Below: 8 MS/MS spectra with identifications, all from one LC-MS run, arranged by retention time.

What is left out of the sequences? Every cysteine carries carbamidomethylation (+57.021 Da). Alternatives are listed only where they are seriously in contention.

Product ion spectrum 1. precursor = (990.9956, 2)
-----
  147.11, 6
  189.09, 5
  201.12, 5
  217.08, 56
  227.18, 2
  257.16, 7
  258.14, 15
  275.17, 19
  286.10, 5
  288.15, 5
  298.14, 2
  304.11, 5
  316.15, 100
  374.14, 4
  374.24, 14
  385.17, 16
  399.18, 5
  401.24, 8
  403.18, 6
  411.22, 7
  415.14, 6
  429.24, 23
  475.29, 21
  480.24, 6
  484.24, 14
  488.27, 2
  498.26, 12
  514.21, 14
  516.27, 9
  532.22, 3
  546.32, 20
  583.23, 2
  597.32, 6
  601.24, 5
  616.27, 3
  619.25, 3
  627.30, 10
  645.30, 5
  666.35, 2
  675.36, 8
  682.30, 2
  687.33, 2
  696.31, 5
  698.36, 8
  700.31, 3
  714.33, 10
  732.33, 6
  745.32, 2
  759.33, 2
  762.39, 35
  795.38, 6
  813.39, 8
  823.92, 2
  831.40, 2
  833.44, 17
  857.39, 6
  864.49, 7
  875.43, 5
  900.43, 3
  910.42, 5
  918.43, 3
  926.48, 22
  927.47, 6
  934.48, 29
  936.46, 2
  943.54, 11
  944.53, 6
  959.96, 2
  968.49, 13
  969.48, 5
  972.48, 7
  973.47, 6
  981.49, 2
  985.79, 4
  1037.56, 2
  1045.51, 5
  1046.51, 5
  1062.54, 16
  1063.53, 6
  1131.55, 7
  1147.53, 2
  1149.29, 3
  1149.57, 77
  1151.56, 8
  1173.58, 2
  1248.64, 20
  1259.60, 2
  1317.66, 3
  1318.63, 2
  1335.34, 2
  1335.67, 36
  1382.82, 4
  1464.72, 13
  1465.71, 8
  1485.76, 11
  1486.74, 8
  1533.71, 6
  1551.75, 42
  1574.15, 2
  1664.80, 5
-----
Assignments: 147.11 [y1] | 275.17 [y2] | 374.24 [y3] | 475.29 [y4] | 546.32 [y5] | 675.36 [y6] | 833.44 [y8] | 934.48 [y9] | 1062.54 [y10] | 1149.57 [y11] | 1248.64 [y12] | 1335.67 [y13] | 1464.72 [y14] | 1551.75 [y15] | 217.08 [b2] | 316.15 [b3] | 429.24 [b4] | 516.27 [b5] | 645.30 [b6] | 732.33 [b7] | 831.40 [b8] | 918.43 [b9] | 1046.51 [b10] | 257.16 [y2-H2O] | 258.14 [y2-NH3] | 1045.51 [y10-NH3] | 1131.55 [y11-H2O] | 1317.66 [y13-H2O] | 1318.63 [y13-NH3] | 823.92 [y16-H2O^2+] | 298.14 [b3-H2O] | 411.22 [b4-H2O] | 498.26 [b5-H2O] | 627.30 [b6-H2O] | 714.33 [b7-H2O] | 813.39 [b8-H2O] | 900.43 [b9-H2O] | 189.09 [a2] | 288.15 [a3] | 401.24 [a4] | 488.27 [a5] | 981.49 [precursor-H2O^2+] | 201.12 [internal-IS] | 286.10 [internal-SES-H2O] | 304.11 [internal-SES] | 403.18 [internal-SESV]
Possible identities: {"SEVISESVSQTASEATVQK via the M+1 peak": "very high, 99%"}
Mods: none | Explained intensity: 67% | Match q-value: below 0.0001

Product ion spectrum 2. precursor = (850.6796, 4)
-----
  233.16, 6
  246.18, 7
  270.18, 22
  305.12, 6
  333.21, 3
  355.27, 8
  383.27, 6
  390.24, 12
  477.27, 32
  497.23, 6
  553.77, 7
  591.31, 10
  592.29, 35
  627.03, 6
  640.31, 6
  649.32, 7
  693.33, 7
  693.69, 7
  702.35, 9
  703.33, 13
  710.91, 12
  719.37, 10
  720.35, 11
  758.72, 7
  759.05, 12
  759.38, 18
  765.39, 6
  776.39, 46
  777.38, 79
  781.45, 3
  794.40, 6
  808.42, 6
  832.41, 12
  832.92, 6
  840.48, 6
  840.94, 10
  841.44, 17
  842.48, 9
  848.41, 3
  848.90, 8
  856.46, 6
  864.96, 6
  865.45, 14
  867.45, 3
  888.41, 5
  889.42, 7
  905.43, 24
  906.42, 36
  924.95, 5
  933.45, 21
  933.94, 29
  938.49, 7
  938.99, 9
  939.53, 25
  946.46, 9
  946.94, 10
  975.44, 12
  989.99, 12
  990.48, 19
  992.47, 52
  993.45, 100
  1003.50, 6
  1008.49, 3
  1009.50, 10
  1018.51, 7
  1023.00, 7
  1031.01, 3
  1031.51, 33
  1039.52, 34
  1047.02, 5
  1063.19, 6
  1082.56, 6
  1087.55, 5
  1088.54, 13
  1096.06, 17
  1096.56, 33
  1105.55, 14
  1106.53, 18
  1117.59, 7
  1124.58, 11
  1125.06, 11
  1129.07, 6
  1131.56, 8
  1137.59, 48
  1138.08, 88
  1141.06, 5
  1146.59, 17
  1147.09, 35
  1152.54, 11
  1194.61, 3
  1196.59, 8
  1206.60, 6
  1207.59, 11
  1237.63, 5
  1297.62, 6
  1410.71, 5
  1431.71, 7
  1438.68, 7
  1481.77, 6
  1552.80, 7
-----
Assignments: 246.18 [y2] | 333.21 [y3] | 390.24 [y4] | 477.27 [y5] | 592.29 [y6] | 720.35 [y7] | 777.38 [y8] | 906.42 [y9] | 993.45 [y10] | 497.23 [y10^2+] | 1106.53 [y11] | 553.77 [y11^2+] | 1207.59 [y12] | 270.18 [b3] | 383.27 [b4] | 1096.56 [b11] | 808.42 [b15^2+] | 864.96 [b16^2+] | 938.49 [b17^2+] | 1039.52 [b19^2+] | 1096.06 [b20^2+] | 1146.59 [b21^2+] | 1003.50 [b28^3+] | 702.35 [y7-H2O] | 703.33 [y7-NH3] | 888.41 [y9-H2O] | 975.44 [y10-H2O] | 1088.54 [y11-H2O] | 1031.01 [b19-NH3^2+] | 1087.55 [b20-NH3^2+] | 1137.59 [b21-H2O^2+] | 1138.08 [b21-NH3^2+] | 1194.61 [b22-NH3^2+] | 1237.63 [b23-H2O^2+] | 355.27 [a4] | 938.99 [b17^2+ M+1] | 1031.51 [b19-NH3^2+ M+1] | 1147.09 [b21^2+ M+1]
Possible identities: {"VIGLNGNIGEERPHEIFSDLTISEGQN[+0.9840]SGSVK via the M+2 peak": "high, 85%"}
Mods: deamidation on N27 | Explained intensity: 55%

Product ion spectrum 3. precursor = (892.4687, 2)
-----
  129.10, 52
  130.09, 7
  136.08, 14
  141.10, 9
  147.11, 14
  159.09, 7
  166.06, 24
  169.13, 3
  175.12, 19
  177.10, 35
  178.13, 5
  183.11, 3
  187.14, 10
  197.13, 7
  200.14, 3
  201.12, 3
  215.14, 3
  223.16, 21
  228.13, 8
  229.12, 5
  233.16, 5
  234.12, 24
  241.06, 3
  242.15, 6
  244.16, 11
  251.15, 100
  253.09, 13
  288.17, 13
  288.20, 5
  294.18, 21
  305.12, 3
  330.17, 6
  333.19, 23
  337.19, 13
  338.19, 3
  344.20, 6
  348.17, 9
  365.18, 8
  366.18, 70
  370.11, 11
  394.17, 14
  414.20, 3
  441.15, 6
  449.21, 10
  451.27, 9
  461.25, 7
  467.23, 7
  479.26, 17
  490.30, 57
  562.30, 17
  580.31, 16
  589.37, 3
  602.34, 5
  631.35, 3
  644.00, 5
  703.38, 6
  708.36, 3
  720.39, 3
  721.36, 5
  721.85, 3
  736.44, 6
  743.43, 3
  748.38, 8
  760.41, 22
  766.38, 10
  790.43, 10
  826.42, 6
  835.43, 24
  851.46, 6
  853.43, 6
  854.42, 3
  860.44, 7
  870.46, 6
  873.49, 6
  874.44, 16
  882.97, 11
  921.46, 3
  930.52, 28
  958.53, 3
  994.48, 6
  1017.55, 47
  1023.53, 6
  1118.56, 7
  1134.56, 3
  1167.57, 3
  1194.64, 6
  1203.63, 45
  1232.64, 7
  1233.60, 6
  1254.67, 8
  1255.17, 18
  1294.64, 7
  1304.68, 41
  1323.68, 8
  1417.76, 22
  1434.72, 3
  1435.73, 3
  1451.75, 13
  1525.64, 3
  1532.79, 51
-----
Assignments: 175.12 [y1] | 288.20 [y2] | 602.34 [y4] | 703.38 [y5] | 760.41 [y6] | 873.49 [y7] | 930.52 [y8] | 1017.55 [y9] | 1203.63 [y10] | 1304.68 [y11] | 1417.76 [y12] | 1532.79 [y13] | 835.43 [y14^2+] | 251.15 [b2] | 366.18 [b3] | 479.26 [b4] | 580.31 [b5] | 766.38 [b6] | 853.43 [b7] | 1023.53 [b9] | 748.38 [b13^2+] | 826.42 [y14-H2O^2+] | 348.17 [b3-H2O] | 461.25 [b4-H2O] | 562.30 [b5-H2O] | 223.16 [a2] | 338.19 [a3] | 451.27 [a4] | 882.97 [precursor-H2O^2+] | 187.14 [internal-LT-CO] | 197.13 [internal-LT-H2O] | 201.12 [internal-DL-CO] | 215.14 [internal-LT] | 228.13 [internal-GLG] | 229.12 [internal-DL] | 242.15 [internal-QL] | 253.09 [internal-HD] | 330.17 [internal-DLT] | 467.23 [internal-HDLT] | 159.09 [immonium W]
Possible identities: {"LHDLTWSGLGTWQLR via the M+1 peak": "very high, 99%"}
Mods: none | Explained intensity: 55% | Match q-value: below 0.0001

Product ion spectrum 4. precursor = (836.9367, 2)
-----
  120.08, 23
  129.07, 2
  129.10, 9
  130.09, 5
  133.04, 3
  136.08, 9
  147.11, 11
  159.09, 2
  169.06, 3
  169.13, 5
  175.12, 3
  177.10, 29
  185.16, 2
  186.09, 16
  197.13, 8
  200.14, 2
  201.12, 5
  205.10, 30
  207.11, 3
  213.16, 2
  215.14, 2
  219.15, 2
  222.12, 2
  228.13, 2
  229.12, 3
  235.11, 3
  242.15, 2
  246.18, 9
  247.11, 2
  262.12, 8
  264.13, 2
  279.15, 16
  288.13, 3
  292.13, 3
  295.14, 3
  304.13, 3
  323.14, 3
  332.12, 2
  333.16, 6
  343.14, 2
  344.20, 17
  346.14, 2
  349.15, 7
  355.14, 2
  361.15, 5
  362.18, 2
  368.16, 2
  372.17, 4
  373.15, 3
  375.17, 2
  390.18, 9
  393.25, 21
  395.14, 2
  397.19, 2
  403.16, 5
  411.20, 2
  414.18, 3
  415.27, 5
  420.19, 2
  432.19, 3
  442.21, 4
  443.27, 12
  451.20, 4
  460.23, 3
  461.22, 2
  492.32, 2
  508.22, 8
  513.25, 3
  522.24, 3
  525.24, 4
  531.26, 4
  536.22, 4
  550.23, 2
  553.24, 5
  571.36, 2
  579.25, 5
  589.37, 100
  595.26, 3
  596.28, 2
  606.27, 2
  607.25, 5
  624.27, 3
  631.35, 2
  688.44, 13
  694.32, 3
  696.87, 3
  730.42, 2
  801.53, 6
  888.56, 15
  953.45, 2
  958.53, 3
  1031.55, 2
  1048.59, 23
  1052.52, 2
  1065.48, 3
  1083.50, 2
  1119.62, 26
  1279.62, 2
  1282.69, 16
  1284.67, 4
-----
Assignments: 147.11 [y1] | 246.18 [y2] | 393.25 [y3] | 492.32 [y4] | 589.37 [y5] | 688.44 [y6] | 801.53 [y7] | 888.56 [y8] | 1048.59 [y9] | 1119.62 [y10] | 1282.69 [y11] | 205.10 [b2] | 262.12 [b3] | 390.18 [b4] | 553.24 [b5] | 624.27 [b6] | 1083.50 [b10] | 1279.62 [b12] | 129.10 [y1-H2O] | 130.09 [y1-NH3] | 1031.55 [y9-NH3] | 696.87 [y12-H2O^2+] | 372.17 [b4-H2O] | 373.15 [b4-NH3] | 536.22 [b5-NH3] | 606.27 [b6-H2O] | 607.25 [b6-NH3] | 1065.48 [b10-H2O] | 177.10 [a2] | 362.18 [a4] | 525.24 [a5] | 169.13 [internal-VP-CO] | 185.16 [internal-LV-CO] | 186.09 [internal-GQ] | 197.13 [internal-VP] | 201.12 [internal-SL] | 207.11 [internal-YA-CO] | 213.16 [internal-LV] | 235.11 [internal-YA] | 264.13 [internal-QY-CO] | 292.13 [internal-QY] | 333.16 [internal-FGQ] | 343.14 [internal-CSL-H2O] | 344.20 [internal-PVF] | 349.15 [internal-GQY] | 361.15 [internal-CSL] | 395.14 [internal-YAC] | 420.19 [internal-GQYA] | 432.19 [internal-ACSL] | 443.27 [internal-VPVF] | 460.23 [internal-CSLV] | 120.08 [immonium F] | 133.04 [immonium C(cam)] | 136.08 [immonium Y]
Possible identities: {"GFGQYACSLVPVFVK via the M+1 peak": "very high, 99%"}
Mods: only the fixed ones | Explained intensity: 79% | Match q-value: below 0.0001

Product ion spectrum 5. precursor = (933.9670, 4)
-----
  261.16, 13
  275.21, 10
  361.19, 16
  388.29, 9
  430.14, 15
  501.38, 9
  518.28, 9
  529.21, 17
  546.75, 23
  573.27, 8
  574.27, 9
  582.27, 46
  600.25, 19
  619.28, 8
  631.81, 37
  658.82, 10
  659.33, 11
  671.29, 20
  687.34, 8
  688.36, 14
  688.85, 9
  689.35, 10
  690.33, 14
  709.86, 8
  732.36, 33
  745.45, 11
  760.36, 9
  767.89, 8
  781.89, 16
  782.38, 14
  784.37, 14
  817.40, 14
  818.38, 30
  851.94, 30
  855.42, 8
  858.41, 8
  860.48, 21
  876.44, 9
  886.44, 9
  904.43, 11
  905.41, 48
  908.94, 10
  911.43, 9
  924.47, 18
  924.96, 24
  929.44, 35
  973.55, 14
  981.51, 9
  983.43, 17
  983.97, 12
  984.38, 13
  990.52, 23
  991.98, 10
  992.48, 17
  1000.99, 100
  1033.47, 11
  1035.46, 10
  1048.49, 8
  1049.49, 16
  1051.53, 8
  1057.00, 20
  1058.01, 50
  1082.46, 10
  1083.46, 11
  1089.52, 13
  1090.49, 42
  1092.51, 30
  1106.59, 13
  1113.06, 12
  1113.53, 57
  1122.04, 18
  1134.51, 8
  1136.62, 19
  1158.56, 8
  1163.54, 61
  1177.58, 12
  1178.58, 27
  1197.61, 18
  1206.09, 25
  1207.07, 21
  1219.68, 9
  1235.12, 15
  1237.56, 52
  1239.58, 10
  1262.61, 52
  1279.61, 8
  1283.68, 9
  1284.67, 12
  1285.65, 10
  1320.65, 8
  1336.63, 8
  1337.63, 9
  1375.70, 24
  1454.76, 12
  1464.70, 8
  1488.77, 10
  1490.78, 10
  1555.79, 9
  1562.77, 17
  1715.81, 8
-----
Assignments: 275.21 [y2] | 388.29 [y3] | 501.38 [y4] | 745.45 [y6] | 860.48 [y7] | 973.55 [y8] | 1136.62 [y9] | 1283.68 [y10] | 1454.76 [y12] | 1555.79 [y13] | 1715.81 [y14] | 908.94 [y15^2+] | 1000.99 [y17^2+] | 1058.01 [y18^2+] | 1122.04 [y19^2+] | 1178.58 [y20^2+] | 1235.12 [y21^2+] | 1284.67 [y22^2+] | 858.41 [b8] | 929.44 [b9] | 1092.51 [b10] | 546.75 [b10^2+] | 1163.54 [b11] | 582.27 [b11^2+] | 1262.61 [b12] | 631.81 [b12^2+] | 1375.70 [b13] | 688.36 [b13^2+] | 1488.77 [b14] | 991.98 [y17-H2O^2+] | 992.48 [y17-NH3^2+] | 1049.49 [y18-NH3^2+] | 1113.53 [y19-NH3^2+] | 911.43 [b9-H2O] | 573.27 [b11-H2O^2+] | 1158.56 [b22-H2O^2+]
Possible identities: {"KPDIMADSAYAVLIQNPSTCTGNFYIDEDILKK via the M+2 peak": "very high, 99%"}
Mods: only the fixed ones | Explained intensity: 46% | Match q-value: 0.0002

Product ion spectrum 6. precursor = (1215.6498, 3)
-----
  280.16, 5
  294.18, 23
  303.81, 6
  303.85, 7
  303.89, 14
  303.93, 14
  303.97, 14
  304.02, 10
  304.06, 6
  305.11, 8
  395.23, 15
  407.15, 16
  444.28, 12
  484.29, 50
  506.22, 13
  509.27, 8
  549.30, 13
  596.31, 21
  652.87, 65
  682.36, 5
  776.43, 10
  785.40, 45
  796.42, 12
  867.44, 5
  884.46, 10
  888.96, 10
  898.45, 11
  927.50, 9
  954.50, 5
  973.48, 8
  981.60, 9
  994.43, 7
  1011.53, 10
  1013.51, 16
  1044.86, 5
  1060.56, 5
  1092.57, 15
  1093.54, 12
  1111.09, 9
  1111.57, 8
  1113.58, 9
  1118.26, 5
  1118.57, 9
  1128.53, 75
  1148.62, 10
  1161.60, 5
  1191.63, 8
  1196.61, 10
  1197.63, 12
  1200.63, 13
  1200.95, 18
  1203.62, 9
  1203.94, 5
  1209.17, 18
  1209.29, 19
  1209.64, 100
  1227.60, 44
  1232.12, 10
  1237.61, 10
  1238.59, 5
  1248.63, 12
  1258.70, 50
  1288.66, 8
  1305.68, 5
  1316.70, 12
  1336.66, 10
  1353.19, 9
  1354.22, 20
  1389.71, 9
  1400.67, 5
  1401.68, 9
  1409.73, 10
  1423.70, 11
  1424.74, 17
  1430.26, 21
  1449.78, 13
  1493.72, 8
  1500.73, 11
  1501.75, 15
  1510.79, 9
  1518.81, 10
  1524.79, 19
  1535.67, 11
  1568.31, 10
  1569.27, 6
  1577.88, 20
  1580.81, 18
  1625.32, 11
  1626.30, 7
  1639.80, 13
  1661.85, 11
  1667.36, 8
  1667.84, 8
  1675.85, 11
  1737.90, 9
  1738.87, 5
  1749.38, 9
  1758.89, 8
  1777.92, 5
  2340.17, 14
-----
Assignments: 294.18 [y2] | 395.23 [y3] | 509.27 [y4] | 596.31 [y5] | 796.42 [y7] | 867.44 [y8] | 1148.62 [y11] | 652.87 [y12^2+] | 1060.56 [y20^2+] | 1111.09 [y21^2+] | 1209.17 [y23^2+] | 1258.70 [y24^2+] | 1430.26 [y27^2+] | 1580.81 [y29^2+] | 484.29 [b4] | 785.40 [b6] | 884.46 [b7] | 1013.51 [b8] | 1128.53 [b9] | 1227.60 [b10] | 1423.70 [b12] | 1524.79 [b13] | 1737.90 [b15] | 954.50 [b17^2+] | 2340.17 [b21] | 1248.63 [b22^2+] | 1424.74 [b26^2+] | 1568.31 [b29^2+] | 1625.32 [b30^2+] | 1675.85 [b31^2+] | 1749.38 [b32^2+] | 1200.63 [y23-NH3^2+] | 888.96 [b16-H2O^2+] | 1161.60 [b21-H2O^2+] | 1288.66 [b23-NH3^2+] | 1667.36 [b31-NH3^2+] | 1209.29 [precursor-H2O^3+] | 1209.64 [precursor-NH3^3+]
Possible identities: {"VRIDWDVEDVPVTVNGLGFIDRPLAATVSNTFK via the M+1 peak": "very high, 98%"}
Mods: none | Explained intensity: 57% | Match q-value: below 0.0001

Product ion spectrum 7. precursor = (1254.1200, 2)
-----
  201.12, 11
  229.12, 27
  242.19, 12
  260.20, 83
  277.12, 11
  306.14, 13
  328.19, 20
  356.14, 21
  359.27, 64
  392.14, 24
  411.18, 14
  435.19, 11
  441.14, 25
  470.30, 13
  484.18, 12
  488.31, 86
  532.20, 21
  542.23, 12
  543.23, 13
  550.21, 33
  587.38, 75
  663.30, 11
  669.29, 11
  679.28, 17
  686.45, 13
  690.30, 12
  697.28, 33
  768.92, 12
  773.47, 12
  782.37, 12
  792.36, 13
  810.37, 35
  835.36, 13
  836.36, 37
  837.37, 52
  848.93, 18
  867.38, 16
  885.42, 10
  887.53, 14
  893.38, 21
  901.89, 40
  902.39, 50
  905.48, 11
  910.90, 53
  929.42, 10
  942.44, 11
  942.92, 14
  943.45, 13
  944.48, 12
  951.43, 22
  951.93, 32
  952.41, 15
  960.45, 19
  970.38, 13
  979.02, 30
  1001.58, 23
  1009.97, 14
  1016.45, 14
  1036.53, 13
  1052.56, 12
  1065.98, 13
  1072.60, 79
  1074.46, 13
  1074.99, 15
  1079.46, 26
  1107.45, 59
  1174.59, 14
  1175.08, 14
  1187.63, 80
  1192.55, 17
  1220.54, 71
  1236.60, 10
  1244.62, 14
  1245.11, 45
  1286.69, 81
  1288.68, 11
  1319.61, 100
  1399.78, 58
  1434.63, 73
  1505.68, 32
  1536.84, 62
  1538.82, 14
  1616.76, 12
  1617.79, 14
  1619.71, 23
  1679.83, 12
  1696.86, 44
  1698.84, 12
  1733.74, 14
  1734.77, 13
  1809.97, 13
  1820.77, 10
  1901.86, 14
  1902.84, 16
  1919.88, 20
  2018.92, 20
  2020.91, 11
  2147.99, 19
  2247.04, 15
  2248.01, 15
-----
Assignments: 260.20 [y2] | 359.27 [y3] | 488.31 [y4] | 587.38 [y5] | 686.45 [y6] | 773.47 [y7] | 887.53 [y8] | 1072.60 [y10] | 1187.63 [y11] | 1286.69 [y12] | 1399.78 [y13] | 1536.84 [y14] | 768.92 [y14^2+] | 1696.86 [y15] | 848.93 [y15^2+] | 1809.97 [y16] | 905.48 [y16^2+] | 979.02 [y17^2+] | 1036.53 [y18^2+] | 1174.59 [y20^2+] | 306.14 [b3] | 435.19 [b4] | 550.21 [b5] | 697.28 [b6] | 810.37 [b7] | 1107.45 [b9] | 1220.54 [b10] | 1319.61 [b11] | 1434.63 [b12] | 1505.68 [b13] | 1619.71 [b14] | 1733.74 [b15] | 867.38 [b15^2+] | 1820.77 [b16] | 910.90 [b16^2+] | 1919.88 [b17] | 2018.92 [b18] | 1009.97 [b18^2+] | 2147.99 [b19] | 2247.04 [b20] | 242.19 [y2-H2O] | 470.30 [y4-H2O] | 1679.83 [y15-NH3] | 532.20 [b5-H2O] | 679.28 [b6-H2O] | 792.36 [b7-H2O] | 901.89 [b16-H2O^2+] | 902.39 [b16-NH3^2+] | 1901.86 [b17-H2O] | 1902.84 [b17-NH3] | 951.43 [b17-H2O^2+] | 951.93 [b17-NH3^2+] | 1065.98 [b19-NH3^2+] | 669.29 [a6] | 782.37 [a7] | 1079.46 [a9] | 1192.55 [a10] | 1244.62 [precursor-H2O^2+] | 1245.11 [precursor-NH3^2+] | 201.12 [internal-VE-CO] | 229.12 [internal-VE] | 277.12 [internal-FE] | 328.19 [internal-LVD] | 392.14 [internal-FED] | 411.18 [internal-LCH]
Possible identities: {"SAFEDFLCHLVDANNSVVEVLK via the M+1 peak": "very high, 99%"}
Mods: only the fixed ones | Explained intensity: 79% | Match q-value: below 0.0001

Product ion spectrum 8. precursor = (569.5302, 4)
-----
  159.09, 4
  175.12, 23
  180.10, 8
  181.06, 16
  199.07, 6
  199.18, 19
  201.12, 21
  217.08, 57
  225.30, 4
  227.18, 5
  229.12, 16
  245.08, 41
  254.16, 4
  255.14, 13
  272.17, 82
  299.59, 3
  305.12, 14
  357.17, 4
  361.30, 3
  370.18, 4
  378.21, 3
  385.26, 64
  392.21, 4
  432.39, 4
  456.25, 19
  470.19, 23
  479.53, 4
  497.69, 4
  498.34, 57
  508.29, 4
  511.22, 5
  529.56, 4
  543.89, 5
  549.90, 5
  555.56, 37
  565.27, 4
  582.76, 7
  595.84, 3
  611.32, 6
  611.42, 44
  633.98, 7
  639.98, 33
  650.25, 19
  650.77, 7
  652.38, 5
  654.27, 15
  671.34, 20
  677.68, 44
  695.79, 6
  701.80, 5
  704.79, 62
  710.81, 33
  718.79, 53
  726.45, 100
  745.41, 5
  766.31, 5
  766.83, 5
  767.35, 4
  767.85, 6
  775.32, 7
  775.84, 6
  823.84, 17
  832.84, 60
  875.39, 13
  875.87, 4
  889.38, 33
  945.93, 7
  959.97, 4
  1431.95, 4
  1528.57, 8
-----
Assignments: 175.12 [y1] | 272.17 [y2] | 385.26 [y3] | 498.34 [y4] | 611.42 [y5] | 726.45 [y6] | 639.98 [y16^3+] | 677.68 [y17^3+] | 245.08 [b2] | 718.79 [b12^2+] | 775.32 [b13^2+] | 832.84 [b14^2+] | 889.38 [b15^2+] | 945.93 [b16^2+] | 254.16 [y2-H2O] | 255.14 [y2-NH3] | 823.84 [b14-H2O^2+] | 217.08 [a2] | 565.27 [precursor-NH3^4+] | 199.18 [internal-LL-CO] | 201.12 [internal-IS] | 227.18 [internal-LL] | 229.12 [internal-ID]
Possible identities: {"DEISDLLSMEQHIDLIIPR with a calcium ion in place of two protons (+37.947 Da) (unlocalised)": "high, 90%"}

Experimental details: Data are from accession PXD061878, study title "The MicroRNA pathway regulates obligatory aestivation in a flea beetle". Derived from Psylliodes chrysocephalus. Experimental condition: material: whole body, adult females (pool of 4). The proteins had been digested by trypsin. Spectra were recorded on Q Exactive using HCD fragmentation.